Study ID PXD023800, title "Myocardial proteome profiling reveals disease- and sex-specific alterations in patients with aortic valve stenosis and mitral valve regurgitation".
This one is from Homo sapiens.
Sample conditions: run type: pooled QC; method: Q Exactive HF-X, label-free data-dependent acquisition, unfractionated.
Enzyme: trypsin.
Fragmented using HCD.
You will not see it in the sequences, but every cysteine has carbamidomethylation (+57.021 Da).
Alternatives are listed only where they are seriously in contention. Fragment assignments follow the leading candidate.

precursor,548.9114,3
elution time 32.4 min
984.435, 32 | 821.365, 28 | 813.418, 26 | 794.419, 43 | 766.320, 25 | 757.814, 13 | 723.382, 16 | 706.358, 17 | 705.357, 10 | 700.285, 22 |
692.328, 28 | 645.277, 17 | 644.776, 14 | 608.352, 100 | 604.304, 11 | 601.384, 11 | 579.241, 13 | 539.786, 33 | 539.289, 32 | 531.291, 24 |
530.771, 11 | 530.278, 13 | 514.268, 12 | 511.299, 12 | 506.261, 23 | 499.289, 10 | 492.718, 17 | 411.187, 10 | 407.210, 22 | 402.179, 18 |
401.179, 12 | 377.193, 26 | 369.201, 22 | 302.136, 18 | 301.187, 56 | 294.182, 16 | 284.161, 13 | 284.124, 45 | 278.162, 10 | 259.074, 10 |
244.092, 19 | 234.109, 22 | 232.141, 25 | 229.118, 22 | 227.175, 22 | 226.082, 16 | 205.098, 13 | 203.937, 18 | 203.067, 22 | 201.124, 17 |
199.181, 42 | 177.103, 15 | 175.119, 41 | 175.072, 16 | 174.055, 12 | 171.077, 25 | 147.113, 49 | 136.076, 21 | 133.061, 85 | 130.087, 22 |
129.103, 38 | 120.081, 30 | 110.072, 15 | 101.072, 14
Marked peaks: 175.12 is y1, 232.14 is y2, 369.20 is y3, 506.26 is y4, 692.33 is y6, 821.37 is y7, 411.19 is y7++, 984.44 is y8, 492.72 is y8++, 644.78 is y10++, 766.32 is y12++, 229.12 is b2, 402.18 is y7-H2O++, 579.24 is y9-NH3++, 757.81 is y12-NH3++, 201.12 is a2, 101.07 is immonium Q, 110.07 is immonium H, 136.08 is immonium Y, 645.28 is y10++ 13C
Possible sequences:
#1 IDQNW(+3.99)YEGEHHGR [probable, 90%]
Modifications: oxidation to kynurenine on W5; Monoisotopic mass: 1643.7077 Da; Share of listed intensity explained: 27%; Bond coverage: 10 of 12; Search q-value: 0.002; Residues whose order the peaks leave open: N4-W5, G8-E9